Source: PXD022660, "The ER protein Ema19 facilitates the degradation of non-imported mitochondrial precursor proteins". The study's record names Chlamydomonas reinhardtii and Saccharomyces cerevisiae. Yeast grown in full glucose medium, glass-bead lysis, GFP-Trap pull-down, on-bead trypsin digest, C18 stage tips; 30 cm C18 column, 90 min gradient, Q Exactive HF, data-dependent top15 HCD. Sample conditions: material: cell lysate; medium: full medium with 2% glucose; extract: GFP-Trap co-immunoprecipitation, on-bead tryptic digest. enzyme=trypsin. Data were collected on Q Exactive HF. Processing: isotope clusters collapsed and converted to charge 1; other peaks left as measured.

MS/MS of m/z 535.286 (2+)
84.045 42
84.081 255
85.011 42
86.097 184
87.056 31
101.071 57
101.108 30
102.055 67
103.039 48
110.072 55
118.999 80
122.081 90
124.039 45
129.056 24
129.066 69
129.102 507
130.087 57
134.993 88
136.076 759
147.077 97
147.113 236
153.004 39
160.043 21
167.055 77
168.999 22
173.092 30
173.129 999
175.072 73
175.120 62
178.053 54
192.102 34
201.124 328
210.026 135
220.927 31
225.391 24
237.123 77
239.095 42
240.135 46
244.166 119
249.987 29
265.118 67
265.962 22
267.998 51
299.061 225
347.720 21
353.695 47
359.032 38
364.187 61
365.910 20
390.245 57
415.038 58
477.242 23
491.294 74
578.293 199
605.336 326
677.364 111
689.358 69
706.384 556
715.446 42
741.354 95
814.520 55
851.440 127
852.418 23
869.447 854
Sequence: SLYTNTSRK, 99%
Elemental formula: C45H76N14O16
Backbone bonds with an ion: 6 of 8
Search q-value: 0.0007
From protein: Large ribosomal subunit protein uL3 (RPL3, P14126)
Protein positions: 341-349
Neutral mass: 1068.557 Da
Order not fixed by the main ion series: S1-L2, S7-R8
Assignments: 173.129 -> a2; 869.447 -> y7; 136.076 -> Y immonium; 706.384 -> y6; 129.102 -> y1-H2O; 201.124 -> b2; 605.336 -> y5; 84.081 -> K-NH3 immonium; 147.113 -> y1; 86.097 -> L/I immonium; 851.440 -> y7-H2O; 237.123 -> internal-YT-CO; 491.294 -> y4; 689.358 -> y6-NH3; 265.118 -> internal-YT; 364.187 -> b3; 130.087 -> y1-NH3; 390.245 -> y3; 353.695 -> y6++; 87.056 -> N immonium; 101.108 -> K immonium; 852.418 -> y7-NH3